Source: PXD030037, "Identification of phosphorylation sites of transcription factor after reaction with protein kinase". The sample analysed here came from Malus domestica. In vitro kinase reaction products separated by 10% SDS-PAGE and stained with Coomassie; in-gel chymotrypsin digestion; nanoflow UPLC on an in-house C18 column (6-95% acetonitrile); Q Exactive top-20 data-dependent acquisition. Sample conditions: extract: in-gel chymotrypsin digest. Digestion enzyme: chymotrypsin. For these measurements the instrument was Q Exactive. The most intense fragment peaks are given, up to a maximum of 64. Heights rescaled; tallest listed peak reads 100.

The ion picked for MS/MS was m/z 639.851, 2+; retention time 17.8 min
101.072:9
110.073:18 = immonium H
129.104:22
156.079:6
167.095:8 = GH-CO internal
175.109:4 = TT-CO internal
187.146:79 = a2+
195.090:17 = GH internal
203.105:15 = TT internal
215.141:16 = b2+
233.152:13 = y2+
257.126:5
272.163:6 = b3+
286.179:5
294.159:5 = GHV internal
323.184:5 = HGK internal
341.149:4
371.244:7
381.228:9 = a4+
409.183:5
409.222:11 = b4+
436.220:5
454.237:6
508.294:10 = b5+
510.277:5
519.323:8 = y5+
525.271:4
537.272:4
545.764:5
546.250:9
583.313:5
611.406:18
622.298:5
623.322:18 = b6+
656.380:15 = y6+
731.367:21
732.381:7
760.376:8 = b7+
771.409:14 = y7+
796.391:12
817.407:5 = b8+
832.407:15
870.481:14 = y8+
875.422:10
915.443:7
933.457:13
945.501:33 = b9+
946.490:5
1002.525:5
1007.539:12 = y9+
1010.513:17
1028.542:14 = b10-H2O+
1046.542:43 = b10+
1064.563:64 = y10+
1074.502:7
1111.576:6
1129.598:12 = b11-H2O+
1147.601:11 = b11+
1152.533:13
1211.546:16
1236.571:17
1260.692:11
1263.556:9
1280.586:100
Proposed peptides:
1) TIGHVDHGKTTL (secure)
Monoisotopic mass: 1277.6728 Da
Matched intensity: 54%
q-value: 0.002
Peptide ends: one end was not made by the enzyme
Stretches of unproven order: T1-I2